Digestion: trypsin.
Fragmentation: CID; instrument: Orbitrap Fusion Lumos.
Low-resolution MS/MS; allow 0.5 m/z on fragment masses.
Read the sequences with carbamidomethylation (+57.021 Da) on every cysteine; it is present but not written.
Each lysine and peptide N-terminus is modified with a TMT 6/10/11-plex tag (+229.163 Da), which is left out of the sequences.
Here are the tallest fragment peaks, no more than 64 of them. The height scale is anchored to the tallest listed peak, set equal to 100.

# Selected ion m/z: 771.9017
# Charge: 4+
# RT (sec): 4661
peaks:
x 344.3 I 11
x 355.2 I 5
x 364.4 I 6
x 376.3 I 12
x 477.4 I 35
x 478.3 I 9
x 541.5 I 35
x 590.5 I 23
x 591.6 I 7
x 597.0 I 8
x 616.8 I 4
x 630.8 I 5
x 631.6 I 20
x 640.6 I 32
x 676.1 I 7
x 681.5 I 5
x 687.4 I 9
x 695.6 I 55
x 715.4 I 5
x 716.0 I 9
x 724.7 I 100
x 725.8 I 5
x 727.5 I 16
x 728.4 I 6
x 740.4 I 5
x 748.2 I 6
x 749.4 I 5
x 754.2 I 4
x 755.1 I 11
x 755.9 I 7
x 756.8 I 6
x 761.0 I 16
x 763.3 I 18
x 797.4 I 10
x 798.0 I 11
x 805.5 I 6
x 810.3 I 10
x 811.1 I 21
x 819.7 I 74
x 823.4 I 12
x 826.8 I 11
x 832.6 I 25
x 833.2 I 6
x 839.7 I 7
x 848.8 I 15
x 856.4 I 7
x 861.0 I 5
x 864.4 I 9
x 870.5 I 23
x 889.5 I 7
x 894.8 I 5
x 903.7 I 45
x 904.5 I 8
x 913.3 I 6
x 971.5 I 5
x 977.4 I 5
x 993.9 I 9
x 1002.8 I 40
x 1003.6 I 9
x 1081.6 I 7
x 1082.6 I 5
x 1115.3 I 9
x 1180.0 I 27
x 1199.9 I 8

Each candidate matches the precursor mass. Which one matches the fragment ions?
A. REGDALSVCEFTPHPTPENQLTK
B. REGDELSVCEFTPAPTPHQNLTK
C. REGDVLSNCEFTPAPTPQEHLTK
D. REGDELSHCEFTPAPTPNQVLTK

REGDVLSNCEFTPAPTPQEHLTK (C). Totals of matched b and y ions: 11 for A, 13 for B, 25 for C and 13 for D.

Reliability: very high, 99%
Peak labels: y1 +K at 376.3, y2 +T at 477.4, y3 +L at 590.5, y4 +H at 727.5, y4 2+ at 364.4, y5 +E at 856.4, y7 +PQ at 1081.6, y7 2+ at 541.5, y9 2+ +PT at 640.6, y10 2+ +A at 676.1, y11 2+ +P at 724.7, y13 2+ +FT at 848.8, y14 2+ +E at 913.3, y19 2+ at 1199.9, b4 at 687.4, b4 2+ at 344.3, b10 2+ at 695.6, b12 2+ +FT at 819.7, b14 2+ +PA at 903.7, b16 2+ +PT at 1002.8, b18 2+ +PQ at 1115.3, b19 2+ +E at 1180.0, b21 3+ +HL at 870.5, b12-H2O 2+ at 810.3, b20 3+ or y20-H2O 3+ at 832.6, y2 isotope at 478.3, y3 isotope at 591.6, y4 isotope at 728.4